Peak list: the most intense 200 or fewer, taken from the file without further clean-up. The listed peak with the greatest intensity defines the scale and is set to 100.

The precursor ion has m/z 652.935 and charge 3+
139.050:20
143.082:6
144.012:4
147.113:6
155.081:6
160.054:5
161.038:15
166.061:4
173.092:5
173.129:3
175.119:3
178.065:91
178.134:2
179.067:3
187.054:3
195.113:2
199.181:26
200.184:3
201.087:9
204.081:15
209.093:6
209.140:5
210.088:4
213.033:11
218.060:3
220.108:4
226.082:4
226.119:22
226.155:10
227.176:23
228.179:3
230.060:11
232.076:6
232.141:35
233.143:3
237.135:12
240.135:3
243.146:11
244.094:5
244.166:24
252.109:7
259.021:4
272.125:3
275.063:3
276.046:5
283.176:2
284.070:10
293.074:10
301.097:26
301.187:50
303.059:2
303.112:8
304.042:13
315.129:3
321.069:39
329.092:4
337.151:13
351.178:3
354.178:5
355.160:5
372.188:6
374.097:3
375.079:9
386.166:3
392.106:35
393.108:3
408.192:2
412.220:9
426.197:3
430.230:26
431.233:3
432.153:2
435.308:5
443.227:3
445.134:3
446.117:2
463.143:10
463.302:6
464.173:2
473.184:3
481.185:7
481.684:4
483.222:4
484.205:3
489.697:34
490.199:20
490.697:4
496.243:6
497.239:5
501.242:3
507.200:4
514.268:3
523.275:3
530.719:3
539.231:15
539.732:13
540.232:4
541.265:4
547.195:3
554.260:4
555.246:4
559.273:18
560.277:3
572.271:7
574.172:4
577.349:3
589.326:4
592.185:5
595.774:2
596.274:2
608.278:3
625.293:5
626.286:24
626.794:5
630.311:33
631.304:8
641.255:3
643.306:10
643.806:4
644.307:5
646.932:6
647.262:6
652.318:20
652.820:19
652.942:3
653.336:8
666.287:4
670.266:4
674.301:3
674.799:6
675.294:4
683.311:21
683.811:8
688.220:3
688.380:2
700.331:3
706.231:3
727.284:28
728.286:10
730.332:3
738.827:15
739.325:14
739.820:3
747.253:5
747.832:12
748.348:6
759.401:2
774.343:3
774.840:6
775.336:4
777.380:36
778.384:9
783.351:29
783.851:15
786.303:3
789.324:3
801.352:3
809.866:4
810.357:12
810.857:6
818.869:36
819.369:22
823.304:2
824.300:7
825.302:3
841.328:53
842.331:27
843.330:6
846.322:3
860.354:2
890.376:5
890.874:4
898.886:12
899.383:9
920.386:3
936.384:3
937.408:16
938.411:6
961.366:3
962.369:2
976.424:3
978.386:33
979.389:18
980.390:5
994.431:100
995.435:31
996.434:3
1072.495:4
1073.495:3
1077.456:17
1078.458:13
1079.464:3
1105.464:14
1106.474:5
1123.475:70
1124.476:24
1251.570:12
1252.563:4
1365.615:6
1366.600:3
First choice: C[Carbamidomethyl]C[Carbamidomethyl]AAENKEGC[Carbamidomethyl]FAEEGPK
Conf.: secure, 99%
Mods: carbamidomethylation on C1, carbamidomethylation on C2 and carbamidomethylation on C10 | Stretches of unproven order: none
Fragment assignments: y1 = 147.113, y2 = 244.166, y3 = 301.187, y4 = 430.230, y5 = 559.273, y6 = 630.311, y7 = 777.380, y8 = 937.408, y9 = 994.431, y10 = 1123.475, y11 = 1251.570, y11^2 = 626.286, y12 = 1365.615, y12^2 = 683.311, y13^2 = 747.832, y14^2 = 783.351, y15^2 = 818.869, y16^2 = 898.886, b2 = 321.069, b3 = 392.106, b4 = 463.143, b5 = 592.185, b6 = 706.231, y2-18 = 226.155, y3-18 = 283.176, y4-18 = 412.220, y5-18 = 541.265, y8-17 = 920.386, y9-18 = 976.424, y10-18 = 1105.464, y12-18^2 = 674.301, y12-17^2 = 674.799, y13-18^2 = 738.827, y14-18^2 = 774.343, y14-17^2 = 774.840, y15-18^2 = 809.866, y15-17^2 = 810.357, y16-17^2 = 890.376, b2-18 = 303.059, b3-18 = 374.097, b4-18 = 445.134, b5-18 = 574.172, b6-18 = 688.220, b8-18^2 = 473.184, a2 = 293.074, p-18^3 = 646.932, int. AA = 143.082, int. GP = 155.081, int. AE-28 = 173.092, int. AE = 201.087, int. C[Carbamidomethyl]A-28 = 204.081, int. GC[Carbamidomethyl] = 218.060, int. EN-18 = 226.082, int. C[Carbamidomethyl]A = 232.076, int. NK = 243.146, int. EN = 244.094, int. AAE = 272.125, int. C[Carbamidomethyl]AA = 303.112, int. AEN = 315.129, int. ENK-18 = 354.178, int. ENK = 372.188, int. AAEN = 386.166, int. C[Carbamidomethyl]AAE = 432.153, int. AENK = 443.227, b3 M+1 = 393.108, y4 M+1 = 431.233, y5 M+1 = 560.277, y11^2 M+1 = 626.794, p-18^3 M+1 = 647.262, y12^2 M+1 = 683.811, y13-18^2 M+1 = 739.325, y13-18^2 M+2 = 739.820, y14-17^2 M+1 = 775.336, y7 M+1 = 778.384, y14^2 M+1 = 783.851, y15-17^2 M+1 = 810.857, y15^2 M+1 = 819.369, y16-17^2 M+1 = 890.874, y16^2 M+1 = 899.383, y8 M+1 = 938.411, y9 M+1 = 995.435, y9 M+2 = 996.434, y10-18 M+1 = 1106.474, y10 M+1 = 1124.476, y11 M+1 = 1252.563

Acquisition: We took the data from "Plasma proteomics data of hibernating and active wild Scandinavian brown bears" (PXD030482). Sample organism: Ursus arctos arctos. Recorded for this sample: material: blood plasma (EDTA); extract: 50K MWCO filter permeate. Enzymatic digestion was performed using trypsin. Mass spectrometer Q Exactive HF, fragmentation HCD.